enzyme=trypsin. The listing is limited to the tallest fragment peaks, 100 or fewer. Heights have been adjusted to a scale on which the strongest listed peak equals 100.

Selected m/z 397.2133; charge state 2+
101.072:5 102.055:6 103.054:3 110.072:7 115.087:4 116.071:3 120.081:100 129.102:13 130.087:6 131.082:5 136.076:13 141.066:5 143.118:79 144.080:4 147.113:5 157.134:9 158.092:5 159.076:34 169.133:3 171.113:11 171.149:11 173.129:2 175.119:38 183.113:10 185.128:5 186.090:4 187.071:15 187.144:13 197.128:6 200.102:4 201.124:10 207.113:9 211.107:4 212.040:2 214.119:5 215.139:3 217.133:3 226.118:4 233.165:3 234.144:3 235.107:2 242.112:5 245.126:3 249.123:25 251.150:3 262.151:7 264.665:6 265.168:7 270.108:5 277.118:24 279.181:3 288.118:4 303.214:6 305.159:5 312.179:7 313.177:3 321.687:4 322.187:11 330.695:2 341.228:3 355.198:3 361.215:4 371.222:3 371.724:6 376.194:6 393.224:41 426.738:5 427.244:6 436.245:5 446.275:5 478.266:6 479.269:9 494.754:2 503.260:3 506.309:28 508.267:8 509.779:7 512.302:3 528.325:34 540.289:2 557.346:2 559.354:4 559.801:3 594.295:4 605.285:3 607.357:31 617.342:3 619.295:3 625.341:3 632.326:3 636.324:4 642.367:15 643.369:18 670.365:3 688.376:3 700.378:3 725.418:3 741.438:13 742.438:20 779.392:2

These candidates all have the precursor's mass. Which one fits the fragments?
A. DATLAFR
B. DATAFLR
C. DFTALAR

A

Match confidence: 99%
Annotation: immonium F 120.081 | y1-NH3 158.092 | a2 159.076 | y1 175.119 | b2 187.071 | b3-H2O 270.108 | b3 288.118 | y2-NH3 305.159 | y2 322.187 | y6-H2O²⁺ 330.695 | y3-NH3 376.194 | y3 393.224 | y4 506.309 | y5 607.357